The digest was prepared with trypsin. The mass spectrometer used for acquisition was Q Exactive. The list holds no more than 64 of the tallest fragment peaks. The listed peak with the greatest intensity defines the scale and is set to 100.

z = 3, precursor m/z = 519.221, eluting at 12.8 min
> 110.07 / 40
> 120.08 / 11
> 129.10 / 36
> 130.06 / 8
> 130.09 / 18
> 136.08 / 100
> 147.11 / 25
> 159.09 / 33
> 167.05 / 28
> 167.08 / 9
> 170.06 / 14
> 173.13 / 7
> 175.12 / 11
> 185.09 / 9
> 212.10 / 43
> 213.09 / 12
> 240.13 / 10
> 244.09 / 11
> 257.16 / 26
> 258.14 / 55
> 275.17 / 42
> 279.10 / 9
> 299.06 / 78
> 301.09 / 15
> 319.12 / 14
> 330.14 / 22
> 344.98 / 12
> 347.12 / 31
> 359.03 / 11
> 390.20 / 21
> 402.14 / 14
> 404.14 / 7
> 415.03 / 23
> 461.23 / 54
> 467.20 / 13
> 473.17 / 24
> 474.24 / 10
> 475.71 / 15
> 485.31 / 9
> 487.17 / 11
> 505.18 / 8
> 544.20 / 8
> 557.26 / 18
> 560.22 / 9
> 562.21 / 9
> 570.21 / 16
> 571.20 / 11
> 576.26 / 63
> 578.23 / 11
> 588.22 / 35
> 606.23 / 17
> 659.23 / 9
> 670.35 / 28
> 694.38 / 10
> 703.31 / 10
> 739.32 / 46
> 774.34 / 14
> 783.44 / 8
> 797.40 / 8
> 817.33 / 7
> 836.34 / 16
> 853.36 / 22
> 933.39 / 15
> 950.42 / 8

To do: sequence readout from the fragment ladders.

At charge 3+, a precursor m/z of 519.221 gives a neutral mass of 1554.641 Da.

Beginning at water plus a proton (19.018), read the y ions from the C-terminus:
y1 147.11: +128.09 = K
y2 275.17: +128.06 = Q
y3 390.20: +115.03 = D
y4 461.23: +71.03 = A
y5 576.26: +115.03 = D
y6 739.32: +163.06 = Y
y7 853.36: +114.04 = N
y8 950.42: +97.06 = P
Going from the last y ion to the whole peptide (MH+): 605.23 = a gap that this step does not resolve

b series from the N-terminal end, starting value H+ (1.007):
b2 347.12: +346.11 = possibly C(+57.02) + W (order not shown)
b3 404.14: +57.02 = G
b4 505.18: +101.04 = T
b5 606.23: +101.05 = T
b7 817.33: +211.10 = possibly N + P (order not shown)

From these steps alone: (346.11 Da)GTTPNYDADQK.

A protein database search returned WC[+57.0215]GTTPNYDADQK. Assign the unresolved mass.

WC[+57.0215] accounts for the 346.11 gap (calc. 346.110).
The whole peptide comes to 1554.641 Da, against 1554.641 measured.

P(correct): 0.99
Assignments: 147.11: y1 | 275.17: y2 | 390.20: y3 | 461.23: y4 | 576.26: y5 | 739.32: y6 | 853.36: y7 | 950.42: y8 | 475.71: y8++ | 347.12: b2 | 404.14: b3 | 505.18: b4 | 606.23: b5 | 817.33: b7 | 129.10: y1-H2O | 130.09: y1-NH3 | 257.16: y2-H2O | 258.14: y2-NH3 | 836.34: y7-NH3 | 933.39: y8-NH3 | 467.20: y8-NH3++ | 487.17: b4-H2O | 588.22: b5-H2O | 319.12: a2 | 578.23: a5 | 212.10: int(PN) | 244.09: int(DQ) | 279.10: int(YD) | 136.08: imm. Y | 159.09: imm. W